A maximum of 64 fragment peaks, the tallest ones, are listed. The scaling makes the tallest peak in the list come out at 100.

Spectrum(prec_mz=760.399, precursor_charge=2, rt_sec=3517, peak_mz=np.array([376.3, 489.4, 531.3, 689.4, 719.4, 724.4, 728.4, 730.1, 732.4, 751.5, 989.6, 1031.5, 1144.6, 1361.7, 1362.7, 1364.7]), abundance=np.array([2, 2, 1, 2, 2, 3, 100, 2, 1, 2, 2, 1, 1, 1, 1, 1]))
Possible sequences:
1) [+229.1629]-SMM[+15.9949]YSGELK[+229.1629] (prob. 0.50)
2) [+229.1629]-SM[+15.9949]MYSGELK[+229.1629] (prob. 0.30)
3) [+229.1629]-YDC[+57.0215]TFDLK[+229.1629] (prob. 0.05)
Explained peaks under the best match:
| m/z | ion |
|---|---|
| 376.3 | y1 |
| 489.4 | y2 |
| 751.5 | precursor-H2O^2 |
| 1031.5 | b7 |
| 1144.6 | b8 |

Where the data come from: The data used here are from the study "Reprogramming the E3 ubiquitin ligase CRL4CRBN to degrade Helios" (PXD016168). The sample analysed here came from Homo sapiens. Sample details: run type: fraction series; strain: Jurkat; material: cells; health: T-cell acute lymphoblastic leukemia cell line; time: 4 hours; tmt channels: vehicle (DMSO) x3, ALV1 1 µM, ALV2 1 µM; fraction: 7. Protein digestion was performed with trypsin. Instrument: Orbitrap Fusion Lumos, CID. Low-resolution MS/MS; allow 0.5 m/z on fragment masses.